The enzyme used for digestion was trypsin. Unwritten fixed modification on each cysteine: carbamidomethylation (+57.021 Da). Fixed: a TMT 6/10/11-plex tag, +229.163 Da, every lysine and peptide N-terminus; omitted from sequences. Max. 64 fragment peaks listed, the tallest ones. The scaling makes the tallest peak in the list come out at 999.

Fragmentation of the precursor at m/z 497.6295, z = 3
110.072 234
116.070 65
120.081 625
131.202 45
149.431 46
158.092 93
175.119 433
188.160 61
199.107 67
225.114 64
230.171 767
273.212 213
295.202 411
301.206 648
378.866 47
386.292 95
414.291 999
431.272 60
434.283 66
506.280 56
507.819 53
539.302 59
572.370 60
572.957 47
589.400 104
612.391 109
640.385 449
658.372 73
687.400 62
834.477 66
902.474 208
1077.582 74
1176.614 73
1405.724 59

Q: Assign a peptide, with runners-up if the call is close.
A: {"ALPEFDGKR": "98%"}

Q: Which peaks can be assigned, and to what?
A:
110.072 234 none
116.070 65 none
120.081 625 imm(F)
131.202 45 none
149.431 46 none
158.092 93 y1-NH3
175.119 433 y1
188.160 61 none
199.107 67 none
225.114 64 none
230.171 767 cleaved tag
273.212 213 a1
295.202 411 y3^2+
301.206 648 b1
378.866 47 none
386.292 95 a2
414.291 999 b2
431.272 60 none
434.283 66 none
506.280 56 none
507.819 53 none
539.302 59 y7^2+
572.370 60 y3-NH3
572.957 47 none
589.400 104 y3
612.391 109 a4
640.385 449 b4
658.372 73 none
687.400 62 y4-NH3
834.477 66 y5-NH3
902.474 208 b6
1077.582 74 y7
1176.614 73 none
1405.724 59 none

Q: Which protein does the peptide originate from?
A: Putative endoplasmin-like protein (HSP90B2P, Q58FF3), residues 218 to 226 (shared; other genes: 1).

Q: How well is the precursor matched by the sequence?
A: The computed m/z is 497.6292; the error is therefore +0.5 ppm.

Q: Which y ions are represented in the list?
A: y1, y3 and y7.

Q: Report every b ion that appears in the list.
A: b1, b2, b4 and b6.